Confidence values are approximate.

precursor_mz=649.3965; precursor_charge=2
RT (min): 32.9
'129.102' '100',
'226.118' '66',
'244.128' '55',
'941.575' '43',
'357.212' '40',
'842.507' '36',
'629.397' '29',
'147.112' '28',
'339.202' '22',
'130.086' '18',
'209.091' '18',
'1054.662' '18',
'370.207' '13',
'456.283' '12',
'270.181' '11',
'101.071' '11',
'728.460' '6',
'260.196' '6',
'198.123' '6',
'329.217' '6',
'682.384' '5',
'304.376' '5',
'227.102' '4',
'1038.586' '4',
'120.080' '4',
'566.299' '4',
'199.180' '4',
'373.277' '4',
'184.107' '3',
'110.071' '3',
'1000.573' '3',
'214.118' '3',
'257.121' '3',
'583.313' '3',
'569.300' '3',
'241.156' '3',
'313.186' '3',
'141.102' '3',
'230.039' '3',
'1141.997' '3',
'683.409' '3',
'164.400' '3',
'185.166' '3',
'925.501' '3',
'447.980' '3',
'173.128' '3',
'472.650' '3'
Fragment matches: 147.112 (y1), 260.196 (y2), 373.277 (y3), 629.397 (y6), 728.460 (y7), 842.507 (y8), 941.575 (y9), 1054.662 (y10), 244.128 (b2), 357.212 (b3), 456.283 (b4), 925.501 (b9), 1038.586 (b10), 129.102 (y1-H2O), 130.086 (y1-NH3), 226.118 (b2-H2O), 227.102 (b2-NH3), 339.202 (b3-H2O), 329.217 (a3), 214.118 (internal-VN), 313.186 (internal-VNV), 370.207 (internal-VNVG), 101.071 (imm Q)
Best hit: DKIVNVGAQLIK
Est. probability: 99%
Could also be: none
Mass error: +1.5 ppm | Share of listed intensity explained: 83% | Bond coverage: 8 of 11 | Protein match: CCT-eta (PCOR1329_LOCUS28902, A0ABN9SFN6) | Protein positions: 607-618

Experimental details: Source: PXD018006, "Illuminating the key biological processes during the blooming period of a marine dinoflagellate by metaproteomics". The sample is from Prorocentrum donghaiense. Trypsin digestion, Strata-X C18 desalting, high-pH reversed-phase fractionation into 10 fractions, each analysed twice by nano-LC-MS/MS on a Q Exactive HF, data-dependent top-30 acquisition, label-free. Sample details: material: cells (field phytoplankton); setting: coastal sea, dinoflagellate bloom area; extract: tryptic peptides, high-pH reversed-phase fraction. Digested with trypsin. Fragment spectra were generated by HCD and measured on Q Exactive HF.